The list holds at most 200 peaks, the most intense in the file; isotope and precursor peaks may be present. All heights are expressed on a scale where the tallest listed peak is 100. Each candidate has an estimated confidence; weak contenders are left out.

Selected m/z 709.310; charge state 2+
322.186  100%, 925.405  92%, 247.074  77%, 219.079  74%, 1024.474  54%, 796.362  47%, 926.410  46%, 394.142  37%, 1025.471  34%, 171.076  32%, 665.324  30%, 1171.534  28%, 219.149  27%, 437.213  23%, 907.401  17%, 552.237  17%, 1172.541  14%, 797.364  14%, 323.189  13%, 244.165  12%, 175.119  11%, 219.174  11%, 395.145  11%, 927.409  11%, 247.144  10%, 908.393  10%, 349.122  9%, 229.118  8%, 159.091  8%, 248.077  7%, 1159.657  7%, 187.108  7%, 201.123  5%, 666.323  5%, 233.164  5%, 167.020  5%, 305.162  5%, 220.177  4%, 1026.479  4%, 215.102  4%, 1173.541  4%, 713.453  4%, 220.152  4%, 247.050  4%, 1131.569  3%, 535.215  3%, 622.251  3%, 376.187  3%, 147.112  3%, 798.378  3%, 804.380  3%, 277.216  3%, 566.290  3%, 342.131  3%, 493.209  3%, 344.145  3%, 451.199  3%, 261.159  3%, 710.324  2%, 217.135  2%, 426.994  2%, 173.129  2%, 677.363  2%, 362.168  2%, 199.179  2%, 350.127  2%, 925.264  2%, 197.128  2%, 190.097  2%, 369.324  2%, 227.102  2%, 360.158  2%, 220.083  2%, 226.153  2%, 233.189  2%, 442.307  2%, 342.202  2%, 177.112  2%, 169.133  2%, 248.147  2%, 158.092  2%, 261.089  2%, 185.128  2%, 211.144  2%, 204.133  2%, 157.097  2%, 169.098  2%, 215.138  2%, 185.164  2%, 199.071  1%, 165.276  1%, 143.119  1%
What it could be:
1) DMFVEMLDDFR [99%]
PTMs: none | Monoisotopic mass: 1416.6054 Da | Cleavages seen: 9 of 10 | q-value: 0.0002 | Source protein: Zinc finger and BTB domain containing 1 (Zbtb1, Q672J3) | Protein positions: 546-556 | Precursor neutral mass: 1416.605 Da | Residues the ladder does not order: D1-M2
Annotation: 322.186: y2, 925.405: y7, 247.074: b2, 219.079: a2, 1024.474: y8, 796.362: y6, 926.410: y7 iso1, 394.142: b3, 1025.471: y8 iso1, 665.324: y5, 1171.534: y9, 219.149: FV-CO internal, 437.213: y3, 907.401: y7-H2O, 552.237: y4, 1172.541: y9 iso1, 797.364: y6 iso1, 323.189: y2 iso1, 175.119: y1, 395.145: b3 iso1, 927.409: y7 iso2, 247.144: FV internal, 229.118: VE internal, 248.077: b2 iso1, 201.123: VE-CO internal, 666.323: y5 iso1, 305.162: y2-NH3, 1026.479: y8 iso2, 1173.541: y9 iso2, 220.152: FV-CO internal iso1, 535.215: y4-NH3, 622.251: b5, 376.187: FVE internal, 493.209: b4, 344.145: LDD internal, 360.158: VEM internal, 220.083: a2 iso1, 248.147: FV internal iso1, 158.092: y1-NH3, 261.089: EM internal

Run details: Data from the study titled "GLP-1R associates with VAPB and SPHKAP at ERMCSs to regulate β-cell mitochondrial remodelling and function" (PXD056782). Sample source (organism): Rattus norvegicus. The sample: material: beta cell line (insulinoma cells); extract: anti-FLAG co-immunoprecipitate, on-bead tryptic digest. Digest: trypsin. The instrument in this experiment was Q Exactive; ions were fragmented by HCD.